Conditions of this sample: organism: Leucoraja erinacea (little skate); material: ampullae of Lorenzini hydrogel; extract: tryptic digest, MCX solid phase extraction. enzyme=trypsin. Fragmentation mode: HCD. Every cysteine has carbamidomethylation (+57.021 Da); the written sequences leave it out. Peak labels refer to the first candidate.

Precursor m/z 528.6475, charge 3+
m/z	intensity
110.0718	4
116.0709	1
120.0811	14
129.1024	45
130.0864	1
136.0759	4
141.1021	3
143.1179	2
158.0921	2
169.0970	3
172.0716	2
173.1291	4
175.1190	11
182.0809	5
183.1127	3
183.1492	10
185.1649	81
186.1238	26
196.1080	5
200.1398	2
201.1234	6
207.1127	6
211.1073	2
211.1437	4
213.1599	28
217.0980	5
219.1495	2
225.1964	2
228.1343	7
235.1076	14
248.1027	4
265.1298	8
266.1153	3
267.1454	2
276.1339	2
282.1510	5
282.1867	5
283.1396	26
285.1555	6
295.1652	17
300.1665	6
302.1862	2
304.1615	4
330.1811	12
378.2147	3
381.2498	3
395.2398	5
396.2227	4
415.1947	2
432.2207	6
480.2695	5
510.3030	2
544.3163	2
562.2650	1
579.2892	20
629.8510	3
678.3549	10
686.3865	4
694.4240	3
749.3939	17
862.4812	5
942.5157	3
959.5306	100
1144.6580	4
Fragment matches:
- y1, 175.1190
- y2, 304.1615
- y3, 432.2207
- y4, 579.2892
- y5, 678.3549
- y6, 749.3939
- y7, 862.4812
- y8, 959.5306
- y8++, 480.2695
- y9++, 544.3163
- y10, 1144.6580
- y11++, 629.8510
- y12++, 686.3865
- b2, 213.1599
- y1-NH3, 158.0921
- y3-NH3, 415.1947
- y4-NH3, 562.2650
- a2, 185.1649
- internal NG, 172.0716
- internal PI-CO, 183.1492
- internal GK, 186.1238
- internal IN-CO, 200.1398
- internal PI, 211.1437
- internal IN, 228.1343
- internal FQ, 276.1339
- internal ING, 285.1555
- internal NGK, 300.1665
- internal PIAV, 381.2498
- imm F, 120.0811
Putative peptide: LVINGKPIAVFQER
How sure: 99%
Mods: none; Formula: C73H122N20O19; Bond coverage: 12 of 13; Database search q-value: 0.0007; Source protein: glyceraldehyde-3-phosphate dehydrogenase (phosphorylating) (A2T0P5); Measured neutral mass: 1582.921 Da; Residues whose order the peaks leave open: L1-V2